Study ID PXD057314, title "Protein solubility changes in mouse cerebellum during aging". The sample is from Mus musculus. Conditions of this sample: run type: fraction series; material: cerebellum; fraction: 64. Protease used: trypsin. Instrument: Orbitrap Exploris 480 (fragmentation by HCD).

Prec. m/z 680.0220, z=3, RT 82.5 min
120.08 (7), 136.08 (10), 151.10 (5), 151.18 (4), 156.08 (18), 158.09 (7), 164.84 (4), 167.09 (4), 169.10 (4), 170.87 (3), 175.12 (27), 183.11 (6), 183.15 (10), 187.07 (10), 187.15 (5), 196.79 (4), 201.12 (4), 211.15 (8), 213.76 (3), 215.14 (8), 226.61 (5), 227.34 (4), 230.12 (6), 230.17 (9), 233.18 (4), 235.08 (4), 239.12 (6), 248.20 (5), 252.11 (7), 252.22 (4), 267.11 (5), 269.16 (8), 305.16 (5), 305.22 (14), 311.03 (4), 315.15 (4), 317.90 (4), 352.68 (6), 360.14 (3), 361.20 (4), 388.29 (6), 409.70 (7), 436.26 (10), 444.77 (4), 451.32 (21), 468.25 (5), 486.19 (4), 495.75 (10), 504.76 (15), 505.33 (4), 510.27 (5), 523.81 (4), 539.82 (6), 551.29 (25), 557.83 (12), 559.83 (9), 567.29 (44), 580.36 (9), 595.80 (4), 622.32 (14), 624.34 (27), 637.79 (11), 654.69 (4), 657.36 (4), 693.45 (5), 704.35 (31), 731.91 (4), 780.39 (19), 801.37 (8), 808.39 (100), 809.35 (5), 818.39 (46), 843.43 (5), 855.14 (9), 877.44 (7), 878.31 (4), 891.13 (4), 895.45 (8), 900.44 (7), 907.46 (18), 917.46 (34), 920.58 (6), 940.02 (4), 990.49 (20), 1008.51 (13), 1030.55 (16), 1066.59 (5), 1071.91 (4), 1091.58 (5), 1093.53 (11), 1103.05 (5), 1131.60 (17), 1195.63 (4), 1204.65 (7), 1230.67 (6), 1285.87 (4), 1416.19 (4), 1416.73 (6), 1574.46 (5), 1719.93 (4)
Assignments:
y1	175.12
y4	510.27
y5	567.29
y6	704.35
y6^2+	352.68
y7	818.39
y7^2+	409.70
y8	917.46
y9	1030.55
y10	1131.60
y11	1230.67
y13	1416.73
b1	436.26
b2	551.29
b3	622.32
b5	808.39
b6	907.46
b7	1008.51
y1-NH3	158.09
y2-NH3	305.16
y7-NH3	801.37
y8-NH3	900.44
b7-H2O	990.49
a5	780.39
VT-H2O internal	183.11
DA internal	187.07
TL-CO internal	187.15
VT internal	201.12
TL internal	215.14
NH internal	252.11
imm F	120.08
tag ion	305.22
Rank 1: [TMTpro]-MDAGEVTLVNHGSTFR
Confidence: very high, 99%
Modified residues: a TMTpro tag on the N-terminus
Molecular formula: C81[13C]7H141N23[15N]2O28S
Precursor mass error: +8.2 ppm
Backbone bonds with an ion: 12 of 15
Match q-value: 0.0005
Order taken from the database: G4-E5, S13-F15